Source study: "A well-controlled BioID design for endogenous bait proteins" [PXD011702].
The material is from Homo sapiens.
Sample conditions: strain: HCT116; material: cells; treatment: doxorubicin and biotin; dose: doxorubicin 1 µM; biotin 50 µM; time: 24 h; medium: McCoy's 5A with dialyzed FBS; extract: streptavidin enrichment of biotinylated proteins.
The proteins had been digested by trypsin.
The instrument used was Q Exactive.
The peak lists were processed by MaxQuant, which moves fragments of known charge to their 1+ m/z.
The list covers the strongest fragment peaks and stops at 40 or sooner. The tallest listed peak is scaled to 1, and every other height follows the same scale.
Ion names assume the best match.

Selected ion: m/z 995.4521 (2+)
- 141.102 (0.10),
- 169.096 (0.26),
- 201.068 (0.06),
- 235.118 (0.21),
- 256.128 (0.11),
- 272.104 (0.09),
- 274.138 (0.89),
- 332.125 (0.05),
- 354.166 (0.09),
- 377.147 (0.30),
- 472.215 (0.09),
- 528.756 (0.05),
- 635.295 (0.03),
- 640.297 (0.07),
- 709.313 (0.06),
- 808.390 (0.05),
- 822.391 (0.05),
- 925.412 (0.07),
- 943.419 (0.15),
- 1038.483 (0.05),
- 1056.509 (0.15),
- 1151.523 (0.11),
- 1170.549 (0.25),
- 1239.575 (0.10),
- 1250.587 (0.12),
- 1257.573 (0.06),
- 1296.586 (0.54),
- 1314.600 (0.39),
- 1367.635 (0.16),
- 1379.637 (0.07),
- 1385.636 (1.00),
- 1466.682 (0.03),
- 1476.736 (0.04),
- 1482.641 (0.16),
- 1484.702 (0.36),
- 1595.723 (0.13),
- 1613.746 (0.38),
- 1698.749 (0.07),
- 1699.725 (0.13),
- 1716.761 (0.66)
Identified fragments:
ion	m/z
internal PA-CO	141.102
internal PA	169.096
internal CP	201.068
b2	235.118
y3-H2O	256.128
internal CPA	272.104
y3	274.138
internal VEC	332.125
b3-H2O	354.166
y4	377.147
b9++	528.756
b8-H2O	925.412
b8	943.419
b9	1056.509
b10	1170.549
b11-H2O	1239.575
b11	1257.573
b12-H2O	1296.586
b12	1314.600
b13-H2O	1367.635
b13	1385.636
b14-H2O	1466.682
b14	1484.702
b15-H2O	1595.723
b15	1613.746
b16-H2O	1698.749
b16-NH3	1699.725
b16	1716.761
Possible sequences:
- HPHDIIDDINSGAVECPAS: 99%
Mods: none
Calculated mass: 1988.8898 Da
Cleavages seen: 10 of 18
Taxon: Homo sapiens
Measured neutral mass: 1988.890 Da
Residues the ladder does not order: H1-P2, H3-D8, P17-S19